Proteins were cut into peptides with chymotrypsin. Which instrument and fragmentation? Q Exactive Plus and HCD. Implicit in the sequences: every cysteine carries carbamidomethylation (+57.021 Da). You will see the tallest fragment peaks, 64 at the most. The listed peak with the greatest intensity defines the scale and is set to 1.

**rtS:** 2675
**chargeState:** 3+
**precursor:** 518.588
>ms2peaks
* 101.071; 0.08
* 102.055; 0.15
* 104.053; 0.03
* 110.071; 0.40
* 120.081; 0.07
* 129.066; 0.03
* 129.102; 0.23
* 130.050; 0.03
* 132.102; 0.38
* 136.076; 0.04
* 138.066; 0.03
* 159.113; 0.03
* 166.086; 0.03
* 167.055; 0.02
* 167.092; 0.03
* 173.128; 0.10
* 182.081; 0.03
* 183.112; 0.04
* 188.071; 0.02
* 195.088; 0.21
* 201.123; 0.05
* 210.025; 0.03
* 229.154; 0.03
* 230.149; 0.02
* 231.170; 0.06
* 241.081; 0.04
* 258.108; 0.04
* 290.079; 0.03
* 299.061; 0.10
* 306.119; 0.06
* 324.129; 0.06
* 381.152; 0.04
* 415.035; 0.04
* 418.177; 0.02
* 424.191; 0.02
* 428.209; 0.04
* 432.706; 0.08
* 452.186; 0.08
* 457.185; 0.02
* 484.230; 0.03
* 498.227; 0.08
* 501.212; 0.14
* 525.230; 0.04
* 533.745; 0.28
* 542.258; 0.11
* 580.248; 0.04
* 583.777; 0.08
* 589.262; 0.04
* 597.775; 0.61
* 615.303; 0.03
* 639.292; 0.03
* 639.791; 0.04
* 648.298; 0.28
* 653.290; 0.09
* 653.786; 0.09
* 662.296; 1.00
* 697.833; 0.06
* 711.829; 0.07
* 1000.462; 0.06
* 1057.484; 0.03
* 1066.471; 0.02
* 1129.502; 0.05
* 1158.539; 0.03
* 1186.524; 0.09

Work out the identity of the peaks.
y1+ +L (132.10); y2+ +V (231.17); b2+ +HG (195.09); b3+ +E (324.13); b4+ +G (381.15); b5+ +A (452.19); b6+ +Q (580.25); b8++ +QR (432.71); b9++ +M (498.23); b10++ +A (533.75); b11++ +Q (597.78); b12++ +E (662.30); b13++ +V (711.83); b3-H2O+ (306.12); b8-NH3++ (424.19); b10-NH3++ (525.23); b11-NH3++ (589.26); b12-H2O++ (653.29); b12-NH3++ (653.79); a2+ (167.09); int. GA (129.07); int. QE (258.11); immonium Q (101.07); immonium E (102.06); immonium M (104.05); immonium H (110.07)

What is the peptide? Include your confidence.
* HGEGAQQRMAQEVL (0.99)

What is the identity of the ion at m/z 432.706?
The ion at m/z 432.706 is b8++, corresponding to the first 8 residues (HGEGAQQR), charge 2+.